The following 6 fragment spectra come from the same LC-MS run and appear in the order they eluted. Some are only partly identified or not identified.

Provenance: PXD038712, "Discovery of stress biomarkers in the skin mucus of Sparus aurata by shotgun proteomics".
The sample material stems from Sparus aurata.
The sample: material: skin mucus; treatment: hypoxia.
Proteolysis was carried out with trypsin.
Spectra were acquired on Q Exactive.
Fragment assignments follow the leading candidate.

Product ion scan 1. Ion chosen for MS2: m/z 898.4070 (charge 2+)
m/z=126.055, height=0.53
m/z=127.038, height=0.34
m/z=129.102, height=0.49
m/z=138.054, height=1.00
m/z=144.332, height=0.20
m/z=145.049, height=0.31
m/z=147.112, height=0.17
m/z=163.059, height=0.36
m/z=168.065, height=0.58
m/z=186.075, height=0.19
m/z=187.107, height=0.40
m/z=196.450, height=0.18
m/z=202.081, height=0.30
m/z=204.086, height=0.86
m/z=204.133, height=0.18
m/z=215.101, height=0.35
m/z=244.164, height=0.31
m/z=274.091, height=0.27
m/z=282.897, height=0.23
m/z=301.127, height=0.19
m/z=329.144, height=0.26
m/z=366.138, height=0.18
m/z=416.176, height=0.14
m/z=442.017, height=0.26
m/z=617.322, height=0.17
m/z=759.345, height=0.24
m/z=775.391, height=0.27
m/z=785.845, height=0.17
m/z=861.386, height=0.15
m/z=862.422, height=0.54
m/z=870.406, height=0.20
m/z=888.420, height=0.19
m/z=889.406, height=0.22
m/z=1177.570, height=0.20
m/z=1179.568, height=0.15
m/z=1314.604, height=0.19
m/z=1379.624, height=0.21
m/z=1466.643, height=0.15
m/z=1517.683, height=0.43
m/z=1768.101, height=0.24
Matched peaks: 147.11 is y1 +K | 244.16 is y2 +P | 617.32 is y6 | 775.39 is y8 +SA | 862.42 is y9 +S | 1177.57 is y12 +SDL | 1379.62 is y14 +SD | 1466.64 is y15 +S | 215.10 is b2 +DV | 329.14 is b3 +N | 416.18 is b4 +S | 129.10 is y1-H2O | 187.11 is a2
Best candidate: DVNSSDSDLSSAGTNTPK at M+1
Conf.: 0.99
Protein's organism: Sparus aurata
Neutral mass: 1794.799 Da (M+1 peak)

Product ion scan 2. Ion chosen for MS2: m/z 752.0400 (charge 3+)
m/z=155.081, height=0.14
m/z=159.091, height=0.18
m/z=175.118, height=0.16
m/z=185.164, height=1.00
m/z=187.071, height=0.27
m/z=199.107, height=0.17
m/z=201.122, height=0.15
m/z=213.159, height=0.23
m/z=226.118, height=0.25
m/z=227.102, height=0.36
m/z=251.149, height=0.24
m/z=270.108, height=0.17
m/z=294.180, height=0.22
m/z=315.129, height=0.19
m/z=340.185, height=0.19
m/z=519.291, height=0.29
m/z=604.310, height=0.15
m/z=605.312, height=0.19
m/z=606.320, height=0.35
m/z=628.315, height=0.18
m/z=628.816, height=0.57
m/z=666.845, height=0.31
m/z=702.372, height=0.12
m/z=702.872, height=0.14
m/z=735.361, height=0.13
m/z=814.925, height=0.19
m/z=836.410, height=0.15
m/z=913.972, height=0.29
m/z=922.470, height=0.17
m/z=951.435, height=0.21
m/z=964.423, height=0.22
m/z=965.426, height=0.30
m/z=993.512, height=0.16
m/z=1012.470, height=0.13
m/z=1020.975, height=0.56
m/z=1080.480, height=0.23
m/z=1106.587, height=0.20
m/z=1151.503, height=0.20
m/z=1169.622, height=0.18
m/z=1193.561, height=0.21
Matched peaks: 294.18 is y2 +FK | 519.29 is y4 +PQ | 606.32 is y5 +S | 735.36 is y6 +E | 836.41 is y7 +T | 951.44 is y8 +D | 1080.48 is y9 +E | 1193.56 is y10 +L | 1020.98 is y17^2 | 213.16 is b2 +LV | 1012.47 is y17-NH3^2 | 185.16 is a2 | 315.13 is int. GEQ
Best candidate: LVGEQYNQKLEDTESPQFK at M+1
Conf.: 0.99
Protein's organism: Sparus aurata
Neutral mass: 2253.098 Da (M+1 peak)

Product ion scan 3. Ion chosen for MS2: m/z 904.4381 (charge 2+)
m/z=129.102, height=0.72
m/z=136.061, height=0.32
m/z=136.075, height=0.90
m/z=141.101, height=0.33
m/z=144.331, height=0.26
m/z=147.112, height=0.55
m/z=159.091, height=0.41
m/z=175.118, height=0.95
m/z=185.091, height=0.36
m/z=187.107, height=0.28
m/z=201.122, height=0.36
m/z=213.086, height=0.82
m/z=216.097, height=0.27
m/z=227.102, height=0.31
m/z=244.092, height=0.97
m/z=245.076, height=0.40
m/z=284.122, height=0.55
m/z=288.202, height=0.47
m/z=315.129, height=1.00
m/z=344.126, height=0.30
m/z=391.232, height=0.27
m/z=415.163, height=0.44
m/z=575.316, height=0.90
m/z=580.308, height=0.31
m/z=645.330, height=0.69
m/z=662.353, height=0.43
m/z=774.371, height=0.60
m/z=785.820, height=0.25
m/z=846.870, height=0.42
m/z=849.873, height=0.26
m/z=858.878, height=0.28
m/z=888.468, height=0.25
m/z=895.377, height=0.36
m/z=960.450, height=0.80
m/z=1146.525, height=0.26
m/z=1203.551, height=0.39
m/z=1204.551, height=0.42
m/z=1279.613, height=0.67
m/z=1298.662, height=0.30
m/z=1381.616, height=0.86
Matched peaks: 147.11 is y1 +K | 391.23 is y3 +PF | 575.32 is y5 +PS | 1279.61 is y12 | 284.12 is b3 +APD | 415.16 is b4 +M | 129.10 is y1-H2O | 141.10 is a2
Best candidate: APDMIDSTSNSLPSPFK at M+1
Conf.: 0.90
Protein's organism: Sparus aurata
Neutral mass: 1806.862 Da (M+1 peak)

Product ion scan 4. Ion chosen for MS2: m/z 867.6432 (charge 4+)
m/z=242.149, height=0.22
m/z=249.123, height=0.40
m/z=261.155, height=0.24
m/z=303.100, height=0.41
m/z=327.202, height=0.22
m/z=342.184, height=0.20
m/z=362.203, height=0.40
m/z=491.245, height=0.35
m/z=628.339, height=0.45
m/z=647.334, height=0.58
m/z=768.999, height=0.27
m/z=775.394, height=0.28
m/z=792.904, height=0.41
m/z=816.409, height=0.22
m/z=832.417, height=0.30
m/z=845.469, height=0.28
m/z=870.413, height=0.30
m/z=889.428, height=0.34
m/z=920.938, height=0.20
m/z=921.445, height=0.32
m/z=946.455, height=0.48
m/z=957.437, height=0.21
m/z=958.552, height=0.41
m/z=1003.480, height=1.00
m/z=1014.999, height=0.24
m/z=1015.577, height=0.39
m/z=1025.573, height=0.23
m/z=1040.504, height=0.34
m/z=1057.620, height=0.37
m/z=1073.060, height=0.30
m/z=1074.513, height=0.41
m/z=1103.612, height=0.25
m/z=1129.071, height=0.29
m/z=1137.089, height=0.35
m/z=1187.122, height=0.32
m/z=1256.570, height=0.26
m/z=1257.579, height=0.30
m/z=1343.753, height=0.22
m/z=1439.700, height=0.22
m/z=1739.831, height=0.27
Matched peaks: 261.16 is y3 +GGK | 362.20 is y4 +T | 491.25 is y5 +E | 647.33 is y7 +GV | 775.39 is y9 +GA | 832.42 is y10 +G | 889.43 is y11 +G | 946.46 is y12 +G | 1003.48 is y13 +G | 1074.51 is y14 +A | 242.15 is b2 +QL
Best candidate: QLPDKWQHDMFDNGFSGFNGAAGGGGGAGVETGGK at M+1
Conf.: 0.45
Also possible: QLPDKWQHDMFDN(deam)GFSGFNGAAGGGGGAGVETGGK (prob. 0.20); QLPDKWQHDMFDNGFSGFN(deam)GAAGGGGGAGVETGGK (prob. 0.20)
The 1 Da shift has two readings: isotope or deamidation.
Protein's organism: Sparus aurata
Neutral mass: 3466.544 Da (M+1 peak)

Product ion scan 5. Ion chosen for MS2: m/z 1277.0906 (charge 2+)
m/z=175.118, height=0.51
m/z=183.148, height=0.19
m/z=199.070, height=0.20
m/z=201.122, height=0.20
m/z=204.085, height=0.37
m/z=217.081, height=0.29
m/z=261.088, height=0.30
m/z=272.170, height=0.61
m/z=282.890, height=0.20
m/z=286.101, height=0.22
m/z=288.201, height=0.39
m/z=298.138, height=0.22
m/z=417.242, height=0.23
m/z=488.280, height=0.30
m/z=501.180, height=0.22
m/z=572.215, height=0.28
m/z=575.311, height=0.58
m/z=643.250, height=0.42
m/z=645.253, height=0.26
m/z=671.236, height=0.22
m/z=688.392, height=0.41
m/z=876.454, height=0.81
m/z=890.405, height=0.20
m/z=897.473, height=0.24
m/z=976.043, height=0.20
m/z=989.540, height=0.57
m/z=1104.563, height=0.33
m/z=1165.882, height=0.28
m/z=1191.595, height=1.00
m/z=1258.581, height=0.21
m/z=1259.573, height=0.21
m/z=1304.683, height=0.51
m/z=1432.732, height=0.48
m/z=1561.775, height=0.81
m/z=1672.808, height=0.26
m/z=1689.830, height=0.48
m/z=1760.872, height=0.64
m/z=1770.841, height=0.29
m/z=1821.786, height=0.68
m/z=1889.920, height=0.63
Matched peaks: 175.12 is y1 +R | 288.20 is y2 +L | 417.24 is y3 +E | 488.28 is y4 +A | 575.31 is y5 +S | 688.39 is y6 +L | 876.45 is y8 +GM | 989.54 is y9 +L | 1104.56 is y10 +D | 1191.60 is y11 +S | 1304.68 is y12 +L | 1432.73 is y13 +Q | 1561.78 is y14 +E | 1689.83 is y15 +Q | 1760.87 is y16 +A | 1889.92 is y17 +E | 261.09 is b2 +ME | 1672.81 is y15-NH3 | 645.25 is b6-H2O | 199.07 is int. ES-H2O | 201.12 is int. LS | 217.08 is int. ES
Best candidate: MESESVEAQEQLSDLGMLSAELR at M+1
Conf.: 0.99
Protein's organism: Sparus aurata
Neutral mass: 2552.167 Da (M+1 peak)

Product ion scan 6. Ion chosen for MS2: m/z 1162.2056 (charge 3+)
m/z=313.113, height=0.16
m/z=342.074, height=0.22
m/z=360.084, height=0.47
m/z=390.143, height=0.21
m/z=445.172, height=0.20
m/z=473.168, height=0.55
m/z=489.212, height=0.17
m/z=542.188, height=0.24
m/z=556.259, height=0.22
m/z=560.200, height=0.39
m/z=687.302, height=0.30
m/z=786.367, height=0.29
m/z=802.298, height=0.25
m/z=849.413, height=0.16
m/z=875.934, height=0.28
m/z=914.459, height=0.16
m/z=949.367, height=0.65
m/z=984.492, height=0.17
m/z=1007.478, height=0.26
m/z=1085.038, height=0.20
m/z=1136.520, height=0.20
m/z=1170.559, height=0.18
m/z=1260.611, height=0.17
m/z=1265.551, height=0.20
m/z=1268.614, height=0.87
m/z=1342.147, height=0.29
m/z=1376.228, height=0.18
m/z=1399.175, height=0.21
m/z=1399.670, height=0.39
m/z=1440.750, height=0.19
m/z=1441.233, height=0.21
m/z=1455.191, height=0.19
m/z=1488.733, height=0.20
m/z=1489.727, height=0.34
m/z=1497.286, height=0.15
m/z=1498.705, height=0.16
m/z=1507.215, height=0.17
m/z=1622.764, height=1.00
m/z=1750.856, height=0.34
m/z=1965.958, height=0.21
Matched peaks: 849.41 is y7 | 1007.48 is y9 +GT | 1136.52 is y10 +E | 1265.55 is y11 +E | 1622.76 is y14 +PFL | 1750.86 is y15 +K | 875.93 is y15^2 | 1170.56 is y20^2 | 1268.61 is y22^2 +PV | 1342.15 is y23^2 +F | 1399.18 is y24^2 +N | 360.08 is b3 +C(pyrocam)SE | 473.17 is b4 +L | 560.20 is b5 +S | 802.30 is b7 +QN | 949.37 is b8 +F | 342.07 is b3-H2O | 542.19 is b5-H2O | 445.17 is a4 | 556.26 is int. PVTEE | 687.30 is int. PVTEEM | 1399.67 is y24^2 isotope
Best candidate: C(pyrocam)SELSQNFPVTEEMVKPFLEEGTSLQNEMK
Conf.: 0.40
Neutral mass: 3483.595 Da